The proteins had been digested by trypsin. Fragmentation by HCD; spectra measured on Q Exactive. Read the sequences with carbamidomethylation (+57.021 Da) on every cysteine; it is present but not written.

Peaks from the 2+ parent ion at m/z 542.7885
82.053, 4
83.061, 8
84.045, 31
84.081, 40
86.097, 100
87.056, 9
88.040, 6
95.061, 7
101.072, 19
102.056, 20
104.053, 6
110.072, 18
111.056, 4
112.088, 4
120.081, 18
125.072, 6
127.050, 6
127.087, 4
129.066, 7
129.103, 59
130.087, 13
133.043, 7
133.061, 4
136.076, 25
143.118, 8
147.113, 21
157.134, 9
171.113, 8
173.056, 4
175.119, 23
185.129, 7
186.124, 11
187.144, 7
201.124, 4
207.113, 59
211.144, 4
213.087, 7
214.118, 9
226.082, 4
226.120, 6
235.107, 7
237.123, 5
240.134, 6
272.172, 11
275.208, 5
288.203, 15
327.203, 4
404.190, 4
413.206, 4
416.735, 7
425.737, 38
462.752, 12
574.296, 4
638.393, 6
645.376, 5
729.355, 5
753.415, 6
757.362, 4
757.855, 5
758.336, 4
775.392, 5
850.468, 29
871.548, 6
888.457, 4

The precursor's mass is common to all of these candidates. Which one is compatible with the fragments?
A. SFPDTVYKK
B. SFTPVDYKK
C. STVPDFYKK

A fits best. Totals of matched b and y ions: 7 for A, 5 for B and 2 for C.

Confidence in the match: confident
Annotation:
84.081,K-NH3 immonium
88.040,D immonium
120.081,F immonium
129.103,y1-H2O+
130.087,y1-NH3+
136.076,Y immonium
147.113,y1+
207.113,a2+
235.107,b2+
275.208,y2+
413.206,internal PDTV
416.735,y7-H2O++
425.737,y7++
638.393,y5+
753.415,y6+
850.468,y7+